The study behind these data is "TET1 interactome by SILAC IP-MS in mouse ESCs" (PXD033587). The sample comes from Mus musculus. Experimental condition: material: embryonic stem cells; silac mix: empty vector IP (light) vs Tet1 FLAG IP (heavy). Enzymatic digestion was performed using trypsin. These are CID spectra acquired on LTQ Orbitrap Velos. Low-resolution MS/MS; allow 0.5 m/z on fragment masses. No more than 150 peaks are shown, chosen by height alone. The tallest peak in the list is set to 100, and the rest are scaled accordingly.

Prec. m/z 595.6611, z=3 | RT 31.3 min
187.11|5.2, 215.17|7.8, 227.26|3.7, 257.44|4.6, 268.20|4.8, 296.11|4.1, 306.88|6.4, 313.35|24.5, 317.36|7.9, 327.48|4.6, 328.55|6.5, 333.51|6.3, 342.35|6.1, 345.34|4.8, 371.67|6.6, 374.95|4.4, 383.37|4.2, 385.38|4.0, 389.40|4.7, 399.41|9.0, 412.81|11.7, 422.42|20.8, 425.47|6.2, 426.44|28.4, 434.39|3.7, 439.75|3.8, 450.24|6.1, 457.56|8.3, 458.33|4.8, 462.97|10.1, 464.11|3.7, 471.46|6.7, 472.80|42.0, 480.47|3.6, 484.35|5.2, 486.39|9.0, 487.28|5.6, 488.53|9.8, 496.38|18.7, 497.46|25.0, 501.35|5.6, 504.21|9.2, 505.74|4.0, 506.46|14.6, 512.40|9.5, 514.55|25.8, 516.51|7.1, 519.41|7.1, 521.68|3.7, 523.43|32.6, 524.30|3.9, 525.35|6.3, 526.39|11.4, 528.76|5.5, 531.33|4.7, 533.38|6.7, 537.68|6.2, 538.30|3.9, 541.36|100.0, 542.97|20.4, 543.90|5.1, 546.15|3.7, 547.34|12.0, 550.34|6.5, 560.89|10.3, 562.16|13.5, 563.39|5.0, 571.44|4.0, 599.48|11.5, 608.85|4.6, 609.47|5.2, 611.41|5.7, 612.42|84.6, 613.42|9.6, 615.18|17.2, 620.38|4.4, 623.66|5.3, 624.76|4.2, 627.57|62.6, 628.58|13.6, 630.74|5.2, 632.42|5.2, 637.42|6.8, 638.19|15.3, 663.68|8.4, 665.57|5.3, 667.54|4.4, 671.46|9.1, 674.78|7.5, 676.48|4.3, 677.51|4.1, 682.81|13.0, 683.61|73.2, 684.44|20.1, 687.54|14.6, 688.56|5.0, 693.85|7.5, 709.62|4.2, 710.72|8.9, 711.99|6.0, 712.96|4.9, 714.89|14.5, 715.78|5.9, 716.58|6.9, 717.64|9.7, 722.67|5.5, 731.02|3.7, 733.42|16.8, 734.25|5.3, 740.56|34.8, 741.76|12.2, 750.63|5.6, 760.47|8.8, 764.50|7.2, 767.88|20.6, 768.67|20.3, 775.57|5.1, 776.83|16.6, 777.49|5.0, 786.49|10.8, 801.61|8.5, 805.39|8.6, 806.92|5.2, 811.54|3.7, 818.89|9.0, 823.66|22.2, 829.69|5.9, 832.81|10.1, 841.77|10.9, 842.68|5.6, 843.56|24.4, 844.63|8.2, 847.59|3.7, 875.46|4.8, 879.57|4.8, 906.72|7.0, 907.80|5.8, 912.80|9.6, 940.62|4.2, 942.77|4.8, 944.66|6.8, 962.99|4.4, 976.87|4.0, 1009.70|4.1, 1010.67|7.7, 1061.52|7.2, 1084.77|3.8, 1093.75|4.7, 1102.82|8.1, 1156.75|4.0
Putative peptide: LTAIDILTTC(+57.02)AADIQR(+10.01), near certain, 99%
Chemical formula: C69[13C]6H131N17[15N]4O26S
Theoretical neutral mass: 1783.9378 Da
Precursor error: +13.3 ppm
Explained intensity: 46%
Cleavages seen: 10 of 15
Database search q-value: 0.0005
Protein match: U5 small nuclear ribonucleoprotein 200 kDa helicase (Snrnp200, Q6P4T2)
Position in protein: 1571-1586
Neutral mass: 1783.961 Da
Assignments: y4 at 541.36, y5 at 612.42, y6 at 683.61, b6 at 627.57, y8++ at 472.80, b7 at 740.56, y9++ at 523.43, y3 at 426.44, b5 or y9-H2O++ at 514.55, y2 at 313.35, y7 at 843.56, b8-H2O at 823.66, y7++ at 422.42, b10-H2O++ at 542.97, y6 M+1 at 684.44, b5-H2O at 496.38, b6 M+1 at 628.58, b7 M+1 at 741.76, b8 at 841.77, b9-H2O++ at 462.97, y5 M+1 at 613.42, b4 at 399.41, y7 M+1 at 844.63, b10 at 1102.82, y8 at 944.66, b8 M+1 at 842.68, b9 at 942.77